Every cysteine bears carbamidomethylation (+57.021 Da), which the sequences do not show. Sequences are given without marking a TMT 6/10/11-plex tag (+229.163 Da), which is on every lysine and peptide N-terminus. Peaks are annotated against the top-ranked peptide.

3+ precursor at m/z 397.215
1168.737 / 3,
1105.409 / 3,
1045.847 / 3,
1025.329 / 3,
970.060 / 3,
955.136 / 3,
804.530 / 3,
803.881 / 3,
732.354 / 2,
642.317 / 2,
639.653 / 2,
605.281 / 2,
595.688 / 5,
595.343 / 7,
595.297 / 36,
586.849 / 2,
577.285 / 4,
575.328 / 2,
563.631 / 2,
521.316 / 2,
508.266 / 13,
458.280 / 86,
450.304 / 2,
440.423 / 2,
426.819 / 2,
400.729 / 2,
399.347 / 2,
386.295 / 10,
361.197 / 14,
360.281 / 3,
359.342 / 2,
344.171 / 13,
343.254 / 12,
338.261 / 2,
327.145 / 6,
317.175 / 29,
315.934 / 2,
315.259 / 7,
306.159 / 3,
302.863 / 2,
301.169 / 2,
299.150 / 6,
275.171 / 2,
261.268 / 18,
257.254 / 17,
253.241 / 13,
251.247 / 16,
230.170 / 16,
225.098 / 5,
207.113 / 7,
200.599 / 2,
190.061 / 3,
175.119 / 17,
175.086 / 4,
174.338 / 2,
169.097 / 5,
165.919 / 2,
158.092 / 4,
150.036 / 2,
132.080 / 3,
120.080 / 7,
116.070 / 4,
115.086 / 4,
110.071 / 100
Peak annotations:
y_1	175.12
y_2	361.20
y_3	508.27
y_4	595.30
y_5	732.35
b_1	343.25
b_2	458.28
b_3	595.34
y_1-NH3	158.09
y_2-NH3	344.17
y_4-H2O	577.29
a_1	315.26
int(HS)	225.10
immonium H	110.07
immonium F	120.08
intact tag	230.17
Putative peptide: IDHSFWR
Est. probability: 99%
Modifications: only the fixed ones
Chemical formula: C53[13C]4H81N14[15N]O13
Theoretical neutral mass: 1188.6243 Da
Explained intensity: 61%
Backbone bonds with an ion: 6 of 6
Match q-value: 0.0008
Order not shown by the fragments: none

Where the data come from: Source species: Mytilus galloprovincialis. Recorded for this sample: run type: fraction series; material: gills; mixed conditions: control, solvent control (acetone) and TDCPP 10 µg/L at 7 and 28 days; extract: high pH reversed-phase peptide fraction; fraction: fraction 6. The digesting enzyme was trypsin. Tandem mass spectra were obtained on LTQ Orbitrap Elite.